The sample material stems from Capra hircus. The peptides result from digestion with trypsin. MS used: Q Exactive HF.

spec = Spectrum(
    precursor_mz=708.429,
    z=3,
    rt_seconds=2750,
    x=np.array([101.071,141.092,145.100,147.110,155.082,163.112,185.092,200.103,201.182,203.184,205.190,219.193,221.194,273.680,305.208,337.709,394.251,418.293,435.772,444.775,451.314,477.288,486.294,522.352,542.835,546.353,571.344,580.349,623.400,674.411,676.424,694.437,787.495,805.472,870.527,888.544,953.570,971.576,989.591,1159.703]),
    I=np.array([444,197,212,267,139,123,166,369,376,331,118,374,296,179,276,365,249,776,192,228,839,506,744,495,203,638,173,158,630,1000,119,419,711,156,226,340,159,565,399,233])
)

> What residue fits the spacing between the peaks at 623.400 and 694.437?
The two peaks differ by 71.037; this matches alanine (A), residue mass 71.037.

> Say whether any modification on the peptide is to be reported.
Yes, specifically an iTRAQ 8-plex tag on the N-terminus and an iTRAQ 8-plex tag on K15.

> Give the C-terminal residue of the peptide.
Residue: lysine (K).

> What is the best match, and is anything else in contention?
[+304.2054]-IQQLTTLGAAQATAK[+304.2054]
Probability: 90%

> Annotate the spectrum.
{"451.31": "y1", "522.35": "y2", "623.40": "y3", "694.44": "y4", "418.29": "b1", "546.35": "b2", "674.41": "b3", "787.50": "b4", "888.54": "b5", "989.59": "b6", "1159.70": "b8", "676.42": "y4-H2O", "805.47": "y5-NH3", "870.53": "b5-H2O", "971.58": "b6-H2O", "200.10": "int(AQ)", "101.07": "imm Q"}